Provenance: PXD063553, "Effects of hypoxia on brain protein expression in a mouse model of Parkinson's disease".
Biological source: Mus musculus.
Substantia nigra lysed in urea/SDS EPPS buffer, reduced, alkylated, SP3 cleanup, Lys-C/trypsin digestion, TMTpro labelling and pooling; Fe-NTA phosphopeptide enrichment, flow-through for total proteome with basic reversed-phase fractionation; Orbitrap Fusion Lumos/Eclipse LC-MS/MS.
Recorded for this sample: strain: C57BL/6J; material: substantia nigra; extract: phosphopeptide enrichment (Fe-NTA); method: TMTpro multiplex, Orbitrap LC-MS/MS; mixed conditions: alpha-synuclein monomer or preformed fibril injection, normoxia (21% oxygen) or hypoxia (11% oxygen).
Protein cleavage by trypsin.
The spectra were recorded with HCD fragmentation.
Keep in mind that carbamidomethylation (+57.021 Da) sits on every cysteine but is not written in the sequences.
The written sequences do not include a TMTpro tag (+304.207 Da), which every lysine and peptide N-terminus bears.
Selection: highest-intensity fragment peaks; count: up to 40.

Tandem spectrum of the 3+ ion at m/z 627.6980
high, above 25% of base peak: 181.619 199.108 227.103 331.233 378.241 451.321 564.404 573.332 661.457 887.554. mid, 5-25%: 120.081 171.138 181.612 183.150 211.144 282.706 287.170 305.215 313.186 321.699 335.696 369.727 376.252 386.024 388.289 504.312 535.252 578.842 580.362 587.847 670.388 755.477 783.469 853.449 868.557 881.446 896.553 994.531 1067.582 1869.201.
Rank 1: AQS[Phospho]PLLPEPLK - firm, 99%
Modified residues: phosphorylation on S3; Chemical formula: C71[13C]14H144N15[15N]4O25P; Monoisotopic mass: 1880.0669 Da; Precursor error: +2.8 ppm; Share of listed intensity explained: 64%; Species: Mus musculus
Peak identities: [(451.32, "y_1+"), (564.40, "y_2+"), (282.71, "y_2++"), (661.46, "y_3+"), (331.23, "y_3++"), (887.55, "y_5+"), (376.25, "b_1+"), (504.31, "b_2+"), (881.45, "b_5+"), (994.53, "b_6+"), (573.33, "b_3-H3PO4+"), (670.39, "b_4-H3PO4+"), (783.47, "b_5-H3PO4+"), (896.55, "b_6-H3PO4+"), (853.45, "a_5+"), (183.15, "int. PL-CO"), (199.11, "int. PE-CO"), (211.14, "int. PL"), (227.10, "int. PE"), (305.22, "whole tag")]